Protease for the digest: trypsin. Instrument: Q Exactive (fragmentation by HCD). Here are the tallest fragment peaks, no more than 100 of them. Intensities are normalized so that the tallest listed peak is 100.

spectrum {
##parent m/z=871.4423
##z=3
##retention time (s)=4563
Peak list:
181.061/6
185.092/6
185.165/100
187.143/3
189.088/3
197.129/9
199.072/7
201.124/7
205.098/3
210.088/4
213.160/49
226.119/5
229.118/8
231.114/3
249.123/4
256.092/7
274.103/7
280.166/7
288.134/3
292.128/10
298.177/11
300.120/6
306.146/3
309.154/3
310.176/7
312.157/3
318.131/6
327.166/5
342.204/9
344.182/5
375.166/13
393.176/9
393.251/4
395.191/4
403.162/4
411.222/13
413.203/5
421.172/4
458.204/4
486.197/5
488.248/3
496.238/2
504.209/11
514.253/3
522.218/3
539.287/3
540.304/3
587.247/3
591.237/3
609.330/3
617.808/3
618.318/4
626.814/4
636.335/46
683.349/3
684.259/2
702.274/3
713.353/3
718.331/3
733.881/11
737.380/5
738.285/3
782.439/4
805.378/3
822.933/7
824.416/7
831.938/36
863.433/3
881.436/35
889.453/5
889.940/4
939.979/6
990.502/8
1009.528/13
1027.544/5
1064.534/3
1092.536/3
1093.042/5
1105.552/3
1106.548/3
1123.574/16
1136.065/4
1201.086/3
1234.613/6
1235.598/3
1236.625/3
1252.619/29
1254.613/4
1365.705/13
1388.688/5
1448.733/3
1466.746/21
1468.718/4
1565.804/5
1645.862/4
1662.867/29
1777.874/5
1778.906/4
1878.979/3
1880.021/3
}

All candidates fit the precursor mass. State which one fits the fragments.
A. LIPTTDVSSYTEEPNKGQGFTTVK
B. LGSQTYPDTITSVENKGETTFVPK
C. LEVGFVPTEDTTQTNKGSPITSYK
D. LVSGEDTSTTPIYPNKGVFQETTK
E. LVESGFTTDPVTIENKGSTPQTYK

Pick E, LVESGFTTDPVTIENKGSTPQTYK. b and y ions matched: 2 for A, 1 for B, 3 for C, 1 for D and 27 for E.

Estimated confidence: 0.99
Assignments:
310.176,y2 +YK
411.222,y3 +T
539.287,y4 +Q
636.335,y5 +P
737.380,y6 +T
824.416,y7 +S
881.436,y8 +G
1009.528,y9 +K
1123.574,y10 +N
1252.619,y11 +E
626.814,y11++
1365.705,y12 +I
683.349,y12++
1466.746,y13 +T
733.881,y13++
1565.804,y14 +V
1662.867,y15 +P
831.938,y15++
1777.874,y16 +D
889.453,y16++
1878.979,y17 +T
939.979,y17++
990.502,y18++ +T
1092.536,y20++ +GF
1136.065,y21++ +S
213.160,b2 +LV
342.204,b3 +E
618.318,y5-H2O
863.433,y8-H2O
1105.552,y10-H2O
1106.548,y10-NH3
1234.613,y11-H2O
1235.598,y11-NH3
617.808,y11-H2O++
1448.733,y13-H2O
1645.862,y15-NH3
822.933,y15-H2O++
1093.042,b21-NH3++
185.165,a2
189.088,int ST
197.129,int PV
201.124,int VT
205.098,int GF
226.119,int PQ
229.118,int VE
231.114,int FT-H2O
249.123,int FT
256.092,int ESG-H2O
274.103,int ESG
280.166,int PVT-H2O
288.134,int GFT-H2O
292.128,int SGF
298.177,int PVT
300.120,int TTD-H2O
306.146,int GFT
309.154,int TPQ-H2O
312.157,int DPV
318.131,int TTD
327.166,int TPQ
344.182,int TIE
375.166,int QTY-H2O
393.176,int QTY
413.203,int TDPV
421.172,int ESGF
540.304,int PVTIE